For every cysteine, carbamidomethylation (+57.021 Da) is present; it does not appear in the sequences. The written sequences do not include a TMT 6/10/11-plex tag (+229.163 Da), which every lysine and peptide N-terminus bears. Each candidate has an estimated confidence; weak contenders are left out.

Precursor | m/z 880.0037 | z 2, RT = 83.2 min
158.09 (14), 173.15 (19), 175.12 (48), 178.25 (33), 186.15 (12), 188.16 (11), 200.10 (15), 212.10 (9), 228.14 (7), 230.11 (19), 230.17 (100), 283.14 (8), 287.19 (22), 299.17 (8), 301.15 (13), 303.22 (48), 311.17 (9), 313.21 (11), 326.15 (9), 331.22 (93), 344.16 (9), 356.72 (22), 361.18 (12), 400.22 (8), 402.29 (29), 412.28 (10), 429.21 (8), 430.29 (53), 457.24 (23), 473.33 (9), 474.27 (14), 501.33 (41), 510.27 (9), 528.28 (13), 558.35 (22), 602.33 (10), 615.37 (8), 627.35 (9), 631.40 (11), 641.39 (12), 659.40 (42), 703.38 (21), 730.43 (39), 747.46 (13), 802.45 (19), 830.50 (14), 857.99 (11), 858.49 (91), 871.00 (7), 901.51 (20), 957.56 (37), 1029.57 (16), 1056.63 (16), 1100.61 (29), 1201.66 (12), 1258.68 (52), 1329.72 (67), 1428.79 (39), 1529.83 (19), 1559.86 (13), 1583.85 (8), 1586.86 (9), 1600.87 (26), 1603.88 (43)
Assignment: TVAGTAQVVTQLGER - 0.99
Modified residues: only the fixed ones
Monoisotopic mass: 1757.9839 Da
Error: +5.1 ppm
Cleavages seen: 13 of 14
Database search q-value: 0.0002
Protein's organism: Desulfitobacterium hafniense
Order taken from the database: G13-E14
Peak labels: y1-NH3 = 158.09 | y1 = 175.12 | internal-AQ = 200.10 | internal-TQ-H2O = 212.10 | internal-QV = 228.14 | internal-TQ = 230.11 | tag ion = 230.17 | internal-TAQ-H2O = 283.14 | internal-AQV = 299.17 | internal-TAQ = 301.15 | a1 = 303.22 | b1 = 331.22 | y3-NH3 = 344.16 | y3 = 361.18 | internal-TAQV = 400.22 | a2 = 402.29 | b2-H2O = 412.28 | b2 = 430.29 | y4-NH3 = 457.24 | a3 = 473.33 | y4 = 474.27 | b3 = 501.33 | b4 = 558.35 | y5 = 602.33 | a5 = 631.40 | b5-H2O = 641.39 | b5 = 659.40 | y6 = 703.38 | b6 = 730.43 | y7 = 802.45 | a7 = 830.50 | b7 = 858.49 | precursor-H2O²⁺ = 871.00 | y8 = 901.51 | b8 = 957.56 | y9 = 1029.57 | b9 = 1056.63 | y10 = 1100.61 | y11 = 1201.66 | y12 = 1258.68 | y13 = 1329.72 | y14 = 1428.79

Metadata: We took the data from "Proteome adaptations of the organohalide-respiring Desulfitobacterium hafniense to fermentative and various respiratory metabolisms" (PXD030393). In terms of species, the sample is from Desulfitobacterium hafniense DCB-2. The sample: strain: DCB-2; material: cells; extract: OFF-Gel peptide fraction; fraction: 07. Enzyme used for proteolysis: trypsin. Spectra from Orbitrap Fusion Lumos, fragmentation method HCD.